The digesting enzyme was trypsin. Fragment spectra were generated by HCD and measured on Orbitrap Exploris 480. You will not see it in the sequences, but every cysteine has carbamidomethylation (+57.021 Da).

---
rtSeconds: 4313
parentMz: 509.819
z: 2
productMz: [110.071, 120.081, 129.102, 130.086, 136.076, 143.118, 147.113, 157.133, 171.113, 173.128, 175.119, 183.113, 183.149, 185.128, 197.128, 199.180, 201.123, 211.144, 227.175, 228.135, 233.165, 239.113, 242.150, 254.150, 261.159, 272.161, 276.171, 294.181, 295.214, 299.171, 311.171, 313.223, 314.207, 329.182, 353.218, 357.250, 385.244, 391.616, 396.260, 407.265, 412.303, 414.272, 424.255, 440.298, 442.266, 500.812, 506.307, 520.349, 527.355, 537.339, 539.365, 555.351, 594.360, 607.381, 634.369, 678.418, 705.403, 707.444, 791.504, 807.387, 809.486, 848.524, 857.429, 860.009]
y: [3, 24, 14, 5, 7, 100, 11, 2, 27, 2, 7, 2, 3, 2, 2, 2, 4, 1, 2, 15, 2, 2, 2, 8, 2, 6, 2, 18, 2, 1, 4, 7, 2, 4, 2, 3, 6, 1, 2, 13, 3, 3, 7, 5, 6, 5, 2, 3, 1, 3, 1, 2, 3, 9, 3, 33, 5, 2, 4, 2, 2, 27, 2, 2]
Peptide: GLGIASIIFK
Est. probability: 0.99
Calculated monoisotopic mass: 1017.6223 Da; Explained intensity: 79%; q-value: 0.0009; Neutral mass: 1017.623 Da
Assignments: 120.081: immonium F; 129.102: y1-H2O; 130.086: y1-NH3; 143.118: a2; 147.113: y1; 157.133: internal IA-CO; 171.113: b2; 173.128: internal SI-CO; 183.113: internal SI-H2O; 185.128: internal IA; 199.180: internal II-CO; 201.123: internal SI; 227.175: internal II; 228.135: b3; 233.165: internal IF-CO; 242.150: internal GIA; 254.150: internal IAS-H2O; 261.159: internal IF; 272.161: internal IAS; 276.171: y2-H2O; 294.181: y2; 314.207: internal SII; 329.182: internal GIAS; 385.244: internal IASI; 407.265: y3; 500.812: precursor-H2O++; 520.349: y4; 594.360: b7-H2O; 607.381: y5; 678.418: y6; 707.444: b8-H2O; 791.504: y7; 848.524: y8